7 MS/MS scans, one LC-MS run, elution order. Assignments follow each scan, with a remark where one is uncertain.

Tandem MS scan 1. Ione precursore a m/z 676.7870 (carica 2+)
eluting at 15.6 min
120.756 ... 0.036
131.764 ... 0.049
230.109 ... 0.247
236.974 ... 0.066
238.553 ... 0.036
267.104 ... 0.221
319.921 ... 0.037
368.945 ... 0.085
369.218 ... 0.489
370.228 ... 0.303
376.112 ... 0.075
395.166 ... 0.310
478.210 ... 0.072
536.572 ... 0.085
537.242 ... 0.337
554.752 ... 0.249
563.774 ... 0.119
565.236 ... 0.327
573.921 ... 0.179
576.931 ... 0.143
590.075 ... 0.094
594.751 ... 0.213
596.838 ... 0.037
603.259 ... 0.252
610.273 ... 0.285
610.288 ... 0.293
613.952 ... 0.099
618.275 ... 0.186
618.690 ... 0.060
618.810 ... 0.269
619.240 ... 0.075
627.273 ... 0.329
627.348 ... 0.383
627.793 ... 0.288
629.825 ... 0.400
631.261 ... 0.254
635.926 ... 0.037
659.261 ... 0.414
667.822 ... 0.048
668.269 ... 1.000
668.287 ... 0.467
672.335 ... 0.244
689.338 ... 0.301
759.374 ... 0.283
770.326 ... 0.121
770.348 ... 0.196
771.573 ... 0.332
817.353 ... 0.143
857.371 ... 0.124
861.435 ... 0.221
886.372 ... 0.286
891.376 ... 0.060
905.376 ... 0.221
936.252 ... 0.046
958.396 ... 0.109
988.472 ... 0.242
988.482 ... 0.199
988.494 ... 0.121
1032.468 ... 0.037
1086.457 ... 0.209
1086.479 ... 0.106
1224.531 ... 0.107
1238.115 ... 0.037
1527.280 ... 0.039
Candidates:
  EHQTSAYS[Phospho]PPR [98%]
Annotated peaks: [(267.104, "b2+"), (369.218, "y3+"), (395.166, "b3+"), (478.210, "b4-H2O+"), (565.236, "b5-H2O+"), (603.259, "y10-H2O++"), (627.793, "parent-H3PO4++"), (668.269, "parent-NH3++"), (672.335, "y6-H3PO4+"), (759.374, "y7-H3PO4+"), (770.326, "y6+"), (817.353, "b7+"), (857.371, "y7+"), (886.372, "b8-H3PO4+"), (958.396, "y8+"), (988.482, "y9-H3PO4+"), (1086.457, "y9+")]

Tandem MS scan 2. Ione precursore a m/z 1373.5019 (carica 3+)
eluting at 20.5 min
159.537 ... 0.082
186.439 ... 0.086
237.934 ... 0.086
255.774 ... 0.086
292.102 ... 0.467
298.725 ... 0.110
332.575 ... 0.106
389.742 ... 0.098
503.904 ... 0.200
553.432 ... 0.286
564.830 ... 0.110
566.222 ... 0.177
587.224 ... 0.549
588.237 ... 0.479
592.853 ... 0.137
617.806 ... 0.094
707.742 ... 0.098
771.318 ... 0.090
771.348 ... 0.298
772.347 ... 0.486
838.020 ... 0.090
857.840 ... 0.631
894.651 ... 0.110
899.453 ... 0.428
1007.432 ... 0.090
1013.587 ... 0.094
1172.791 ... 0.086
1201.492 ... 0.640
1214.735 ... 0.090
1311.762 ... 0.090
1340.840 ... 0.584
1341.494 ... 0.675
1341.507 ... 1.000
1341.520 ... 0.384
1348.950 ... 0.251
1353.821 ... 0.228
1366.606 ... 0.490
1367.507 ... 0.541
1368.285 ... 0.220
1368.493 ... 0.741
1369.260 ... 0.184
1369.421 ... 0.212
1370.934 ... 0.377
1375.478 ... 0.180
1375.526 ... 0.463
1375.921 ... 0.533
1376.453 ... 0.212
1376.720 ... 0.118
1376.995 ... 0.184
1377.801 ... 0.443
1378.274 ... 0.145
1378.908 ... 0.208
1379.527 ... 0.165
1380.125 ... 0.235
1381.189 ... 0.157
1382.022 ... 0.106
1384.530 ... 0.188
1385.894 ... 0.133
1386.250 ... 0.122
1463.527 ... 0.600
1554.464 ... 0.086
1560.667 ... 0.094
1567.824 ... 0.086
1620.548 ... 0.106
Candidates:
  LGGDEDGYEEEEDENSRQS[Phospho]EDDDS[Phospho]ETEKPEADDPK [10%]
  LGGDEDGYEEEEDENS[Phospho]RQSEDDDS[Phospho]ETEKPEADDPK [10%]
  LGGDEDGYEEEEDENS[Phospho]RQS[Phospho]EDDDSETEKPEADDPK [5%]
  LGGDEDGY[Phospho]EEEEDENSRQSEDDDS[Phospho]ETEKPEADDPK [5%]
Localization is not certain.
Annotated peaks (best match): [(587.224, "b6+"), (771.348, "y7+"), (899.453, "y8+"), (1340.840, "parent-H3PO4+++"), (1367.507, "parent-H2O+++")]

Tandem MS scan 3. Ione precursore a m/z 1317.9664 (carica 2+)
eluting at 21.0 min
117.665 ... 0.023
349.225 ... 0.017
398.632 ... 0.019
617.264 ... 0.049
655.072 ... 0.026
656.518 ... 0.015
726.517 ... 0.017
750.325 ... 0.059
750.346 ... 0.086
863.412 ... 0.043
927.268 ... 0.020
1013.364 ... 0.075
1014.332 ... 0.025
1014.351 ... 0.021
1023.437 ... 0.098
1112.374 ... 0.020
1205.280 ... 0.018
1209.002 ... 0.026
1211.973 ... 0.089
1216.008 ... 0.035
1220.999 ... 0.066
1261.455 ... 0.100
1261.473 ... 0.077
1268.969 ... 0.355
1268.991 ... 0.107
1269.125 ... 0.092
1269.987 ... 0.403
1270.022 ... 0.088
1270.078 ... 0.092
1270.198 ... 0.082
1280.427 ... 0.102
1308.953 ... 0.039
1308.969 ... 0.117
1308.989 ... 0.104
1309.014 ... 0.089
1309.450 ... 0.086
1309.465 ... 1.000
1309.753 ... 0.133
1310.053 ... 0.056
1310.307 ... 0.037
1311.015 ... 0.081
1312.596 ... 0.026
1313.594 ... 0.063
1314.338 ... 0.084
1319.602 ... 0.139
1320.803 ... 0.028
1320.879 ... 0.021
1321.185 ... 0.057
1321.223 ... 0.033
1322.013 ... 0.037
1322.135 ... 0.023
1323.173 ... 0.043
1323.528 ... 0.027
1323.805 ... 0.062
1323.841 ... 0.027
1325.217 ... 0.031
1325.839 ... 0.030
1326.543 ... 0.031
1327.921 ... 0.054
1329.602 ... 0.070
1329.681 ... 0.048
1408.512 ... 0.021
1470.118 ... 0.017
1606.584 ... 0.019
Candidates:
  ERDSELS[Phospho]DTDS[Phospho]GC[Carbamidomethyl]C[Carbamidomethyl]LGQSESDK [25%]
  ERDSELS[Phospho]DT[Phospho]DSGC[Carbamidomethyl]C[Carbamidomethyl]LGQSESDK [10%]
  ERDSELSDT[Phospho]DS[Phospho]GC[Carbamidomethyl]C[Carbamidomethyl]LGQSESDK [10%]
  ERDS[Phospho]ELSDTDS[Phospho]GC[Carbamidomethyl]C[Carbamidomethyl]LGQSESDK [5%]
Localization is not certain.
Annotated peaks (best match): [(617.264, "b5+"), (750.325, "y7+"), (863.412, "y8+"), (1023.437, "y9+"), (1268.969, "parent-H3PO4++"), (1308.953, "parent-H2O++"), (1309.450, "parent-NH3++")]

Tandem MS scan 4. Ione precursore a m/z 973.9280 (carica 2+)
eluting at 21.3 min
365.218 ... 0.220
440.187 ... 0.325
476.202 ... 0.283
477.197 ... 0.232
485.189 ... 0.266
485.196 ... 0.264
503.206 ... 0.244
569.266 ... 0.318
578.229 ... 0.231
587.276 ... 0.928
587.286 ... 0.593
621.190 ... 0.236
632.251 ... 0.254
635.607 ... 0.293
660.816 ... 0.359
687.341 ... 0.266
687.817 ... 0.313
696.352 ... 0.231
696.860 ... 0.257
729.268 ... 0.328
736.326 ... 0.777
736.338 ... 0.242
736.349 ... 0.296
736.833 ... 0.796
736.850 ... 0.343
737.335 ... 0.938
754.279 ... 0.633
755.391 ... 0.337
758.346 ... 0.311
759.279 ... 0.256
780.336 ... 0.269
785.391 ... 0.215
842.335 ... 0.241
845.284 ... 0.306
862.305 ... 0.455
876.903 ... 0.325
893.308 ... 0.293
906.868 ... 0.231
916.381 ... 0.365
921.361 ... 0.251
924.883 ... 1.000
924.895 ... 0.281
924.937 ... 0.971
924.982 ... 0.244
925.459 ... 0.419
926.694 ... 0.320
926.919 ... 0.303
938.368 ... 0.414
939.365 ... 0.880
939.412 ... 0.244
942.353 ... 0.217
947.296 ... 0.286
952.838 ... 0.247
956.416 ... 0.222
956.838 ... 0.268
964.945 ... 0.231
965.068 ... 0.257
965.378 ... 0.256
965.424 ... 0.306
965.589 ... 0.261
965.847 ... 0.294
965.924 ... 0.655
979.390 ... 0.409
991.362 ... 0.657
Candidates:
  SSDVSPPLGQHETGGS[Phospho]PSK [25%]
  SSDVSPPLGQHET[Phospho]GGSPSK [20%]
  SSDVSPPLGQHETGGSPS[Phospho]K [10%]
Localization is not certain.
Annotated peaks (best match): [(476.202, "b5+"), (687.817, "y13++"), (736.338, "y14++"), (842.335, "y8+"), (965.424, "parent-NH3++"), (965.924, "parent-NH3++ iso1"), (979.390, "y9+")]

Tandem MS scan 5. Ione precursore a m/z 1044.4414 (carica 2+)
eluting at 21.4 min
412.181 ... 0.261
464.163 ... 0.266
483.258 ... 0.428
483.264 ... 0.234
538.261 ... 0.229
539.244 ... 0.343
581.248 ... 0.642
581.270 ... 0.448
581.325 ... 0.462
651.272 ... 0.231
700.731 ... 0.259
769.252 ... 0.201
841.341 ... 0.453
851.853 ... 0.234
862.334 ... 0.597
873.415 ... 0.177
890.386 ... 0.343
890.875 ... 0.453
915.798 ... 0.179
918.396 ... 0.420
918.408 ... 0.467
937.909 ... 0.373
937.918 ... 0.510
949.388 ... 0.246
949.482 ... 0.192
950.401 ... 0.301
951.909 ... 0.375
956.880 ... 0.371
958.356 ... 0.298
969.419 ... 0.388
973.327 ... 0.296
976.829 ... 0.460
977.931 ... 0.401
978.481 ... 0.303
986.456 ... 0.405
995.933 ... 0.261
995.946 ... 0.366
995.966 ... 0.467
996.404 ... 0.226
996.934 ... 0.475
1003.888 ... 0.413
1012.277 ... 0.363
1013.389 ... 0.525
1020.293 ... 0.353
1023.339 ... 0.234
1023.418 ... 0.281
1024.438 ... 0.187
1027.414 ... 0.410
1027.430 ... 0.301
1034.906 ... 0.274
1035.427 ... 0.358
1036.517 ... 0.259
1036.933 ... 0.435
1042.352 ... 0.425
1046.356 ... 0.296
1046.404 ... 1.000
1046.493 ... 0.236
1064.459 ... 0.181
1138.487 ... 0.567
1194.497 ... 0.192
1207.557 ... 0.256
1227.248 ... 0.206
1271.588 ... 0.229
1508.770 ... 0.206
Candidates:
  QGSITS[Phospho]PQANEQSVT[Phospho]PQR [60%]
  QGSIT[Phospho]SPQANEQSVT[Phospho]PQR [30%]
Localization is not certain.
Annotated peaks (best match): [(483.264, "y4-H3PO4+"), (581.248, "y4+"), (851.853, "y14++"), (862.334, "b8-NH3+"), (950.401, "b9+"), (951.909, "y16++"), (1024.438, "y8+"), (1035.427, "parent-H2O++"), (1064.459, "b10+"), (1138.487, "y9+")]

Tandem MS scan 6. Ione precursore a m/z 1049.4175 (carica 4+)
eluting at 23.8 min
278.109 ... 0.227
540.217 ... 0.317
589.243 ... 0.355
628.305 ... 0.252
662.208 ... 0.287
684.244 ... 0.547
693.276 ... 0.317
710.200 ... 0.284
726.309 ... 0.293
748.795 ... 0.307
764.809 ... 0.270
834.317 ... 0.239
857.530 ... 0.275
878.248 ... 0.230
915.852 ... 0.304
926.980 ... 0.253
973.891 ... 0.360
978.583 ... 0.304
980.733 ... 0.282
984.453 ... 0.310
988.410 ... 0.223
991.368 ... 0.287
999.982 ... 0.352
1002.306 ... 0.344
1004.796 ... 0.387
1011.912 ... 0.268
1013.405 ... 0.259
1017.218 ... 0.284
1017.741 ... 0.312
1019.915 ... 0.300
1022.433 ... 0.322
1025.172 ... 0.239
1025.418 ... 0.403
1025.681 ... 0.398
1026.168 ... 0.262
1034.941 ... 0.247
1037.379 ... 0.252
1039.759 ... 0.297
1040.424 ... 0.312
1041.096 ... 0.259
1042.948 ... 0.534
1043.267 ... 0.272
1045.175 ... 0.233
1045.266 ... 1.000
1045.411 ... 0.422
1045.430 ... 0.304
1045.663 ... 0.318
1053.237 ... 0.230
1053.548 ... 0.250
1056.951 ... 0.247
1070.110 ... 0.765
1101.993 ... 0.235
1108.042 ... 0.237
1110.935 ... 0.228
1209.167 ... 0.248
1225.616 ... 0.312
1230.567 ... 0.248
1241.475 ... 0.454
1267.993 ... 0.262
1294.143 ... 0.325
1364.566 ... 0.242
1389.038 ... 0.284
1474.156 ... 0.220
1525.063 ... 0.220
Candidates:
  YNTEGRVS[Phospho]PS[Phospho]PSQESLSSSKSDTDTGVC[Carbamidomethyl]SGTDEDPDDK [15%]
  YNTEGRVS[Phospho]PSPSQESLSSSKSDTDTGVC[Carbamidomethyl]S[Phospho]GTDEDPDDK [5%]
  YNTEGRVSPS[Phospho]PSQESLSSSKSDTDTGVC[Carbamidomethyl]S[Phospho]GTDEDPDDK [5%]
Localization is not certain.
Annotated peaks (best match): [(278.109, "b2+"), (589.243, "y5+"), (991.368, "y9+"), (1039.759, "b28+++"), (1045.175, "parent-NH3++++"), (1045.430, "parent-NH3++++ iso1"), (1070.110, "y30+++")]

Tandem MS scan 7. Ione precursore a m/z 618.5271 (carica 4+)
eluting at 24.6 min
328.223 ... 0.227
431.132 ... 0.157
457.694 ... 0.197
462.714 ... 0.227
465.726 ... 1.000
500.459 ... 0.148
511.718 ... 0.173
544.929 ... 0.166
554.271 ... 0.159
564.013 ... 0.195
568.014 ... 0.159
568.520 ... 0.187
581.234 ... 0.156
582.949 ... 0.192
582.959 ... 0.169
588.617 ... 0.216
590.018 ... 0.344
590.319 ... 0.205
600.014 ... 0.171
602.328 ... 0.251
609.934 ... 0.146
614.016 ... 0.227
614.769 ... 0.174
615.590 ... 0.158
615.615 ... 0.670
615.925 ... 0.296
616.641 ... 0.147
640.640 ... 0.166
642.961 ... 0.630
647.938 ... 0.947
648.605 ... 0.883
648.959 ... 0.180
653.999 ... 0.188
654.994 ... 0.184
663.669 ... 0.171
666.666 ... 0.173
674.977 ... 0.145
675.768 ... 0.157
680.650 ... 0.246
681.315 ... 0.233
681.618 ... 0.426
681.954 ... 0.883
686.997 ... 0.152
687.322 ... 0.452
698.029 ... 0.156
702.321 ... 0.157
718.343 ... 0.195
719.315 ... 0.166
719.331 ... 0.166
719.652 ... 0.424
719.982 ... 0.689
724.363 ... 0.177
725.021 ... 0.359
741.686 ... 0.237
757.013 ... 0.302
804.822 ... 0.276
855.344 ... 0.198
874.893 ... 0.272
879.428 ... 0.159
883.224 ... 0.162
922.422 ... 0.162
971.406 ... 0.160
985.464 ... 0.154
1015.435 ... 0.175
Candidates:
  DSLITPHVS[Phospho]RSST[Phospho]PRESPC[Carbamidomethyl]GK [15%]
  DSLITPHVSRS[Phospho]ST[Phospho]PRESPC[Carbamidomethyl]GK [10%]
  DSLITPHVSRSS[Phospho]T[Phospho]PRESPC[Carbamidomethyl]GK [10%]
  DS[Phospho]LIT[Phospho]PHVSRSSTPRESPC[Carbamidomethyl]GK [5%]
Localization is not certain.
Annotated peaks (best match): [(328.223, "LIT internal"), (465.726, "y8++"), (568.014, "y19++++"), (614.016, "parent-H2O++++"), (615.590, "y15+++"), (615.925, "y15+++ iso1"), (647.938, "y16+++"), (681.618, "y17+++"), (681.954, "y17+++ iso1"), (719.315, "y18+++"), (757.013, "y19+++"), (804.822, "y13++"), (922.422, "y16-H3PO4++"), (971.406, "y16++")]

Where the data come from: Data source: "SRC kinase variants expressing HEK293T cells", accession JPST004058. The material is from Homo sapiens. Sample details: strain: HEK293T; material: cell lysate; extract: TiO2 phosphopeptide enrichment; genotype: GFP only (control). Protein digestion was performed with trypsin.